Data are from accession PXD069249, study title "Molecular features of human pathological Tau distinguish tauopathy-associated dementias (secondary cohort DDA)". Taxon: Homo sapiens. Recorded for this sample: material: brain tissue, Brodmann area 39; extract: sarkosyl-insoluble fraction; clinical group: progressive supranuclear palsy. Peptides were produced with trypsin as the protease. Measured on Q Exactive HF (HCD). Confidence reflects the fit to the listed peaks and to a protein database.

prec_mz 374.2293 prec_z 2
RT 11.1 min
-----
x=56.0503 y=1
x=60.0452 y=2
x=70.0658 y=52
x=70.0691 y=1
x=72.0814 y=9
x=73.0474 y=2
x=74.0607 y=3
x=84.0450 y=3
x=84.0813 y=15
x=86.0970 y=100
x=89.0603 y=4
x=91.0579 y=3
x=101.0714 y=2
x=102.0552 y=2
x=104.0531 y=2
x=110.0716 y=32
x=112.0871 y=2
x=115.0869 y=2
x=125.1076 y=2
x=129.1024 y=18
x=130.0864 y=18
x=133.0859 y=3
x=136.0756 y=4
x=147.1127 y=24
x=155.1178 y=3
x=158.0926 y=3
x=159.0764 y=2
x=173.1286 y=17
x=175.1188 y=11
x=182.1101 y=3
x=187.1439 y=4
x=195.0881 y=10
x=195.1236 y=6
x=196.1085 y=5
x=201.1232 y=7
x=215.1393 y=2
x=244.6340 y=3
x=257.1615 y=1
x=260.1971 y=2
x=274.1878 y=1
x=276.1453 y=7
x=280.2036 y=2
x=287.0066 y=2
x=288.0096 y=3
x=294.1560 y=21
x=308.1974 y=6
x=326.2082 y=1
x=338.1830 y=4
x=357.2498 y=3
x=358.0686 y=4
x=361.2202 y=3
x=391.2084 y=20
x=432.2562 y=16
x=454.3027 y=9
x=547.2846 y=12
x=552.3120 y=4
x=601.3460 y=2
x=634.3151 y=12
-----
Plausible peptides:
1. HGVPPLK | 0.98
Modifications: none | Chemical formula: C35H58N10O8 | Calculated monoisotopic mass: 746.4439 Da | Precursor mass error: +0.2 ppm | Bond coverage: 5 of 6 | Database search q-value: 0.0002 | Observed mass: 746.444 Da | Order taken from the database: H1-G2
Fragment matches:
immonium P 70.0658
immonium V 72.0814
immonium K-NH3 84.0813
immonium L/I 86.0970
immonium H 110.0716
y1-H2O 129.1024
y1-NH3 130.0864
y1 147.1127
b2 195.0881
b4²⁺ 196.1085
b5²⁺ 244.6340
y2 260.1971
b3-H2O 276.1453
b3 294.1560
int PPL 308.1974
y3 357.2498
b4 391.2084
y4 454.3027
b6 601.3460